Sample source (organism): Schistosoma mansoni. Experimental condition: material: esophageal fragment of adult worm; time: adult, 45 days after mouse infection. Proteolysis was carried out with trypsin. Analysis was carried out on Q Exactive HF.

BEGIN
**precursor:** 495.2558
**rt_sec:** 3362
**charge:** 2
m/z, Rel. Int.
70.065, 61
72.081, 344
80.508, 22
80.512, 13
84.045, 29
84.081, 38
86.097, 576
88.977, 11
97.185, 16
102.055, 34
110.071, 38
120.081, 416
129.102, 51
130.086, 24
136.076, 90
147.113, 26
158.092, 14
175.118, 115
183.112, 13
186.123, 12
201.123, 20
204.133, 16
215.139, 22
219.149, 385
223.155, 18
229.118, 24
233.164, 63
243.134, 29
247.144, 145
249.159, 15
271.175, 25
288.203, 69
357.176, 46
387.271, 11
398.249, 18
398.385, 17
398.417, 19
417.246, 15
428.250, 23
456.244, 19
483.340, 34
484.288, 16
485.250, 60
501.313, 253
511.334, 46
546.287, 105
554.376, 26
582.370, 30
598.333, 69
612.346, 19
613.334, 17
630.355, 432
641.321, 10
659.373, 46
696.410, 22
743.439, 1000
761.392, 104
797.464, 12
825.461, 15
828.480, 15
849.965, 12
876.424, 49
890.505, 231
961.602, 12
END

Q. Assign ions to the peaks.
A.
imm(L/I): 86.097
imm(F): 120.081
imm(Y): 136.076
y1-NH3: 158.092
y1: 175.118
a2: 201.123
b2: 229.118
y3: 485.250
y4: 598.333
y5: 761.392
y6: 876.424

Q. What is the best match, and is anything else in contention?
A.
- LDYIFYR (0.98)
Probable co-eluting peptide: VFLENVIR [z=2] - b2 247.144, y2 288.203, y3 387.271, y4 501.313, y5 630.355, y6 743.439, y7 890.505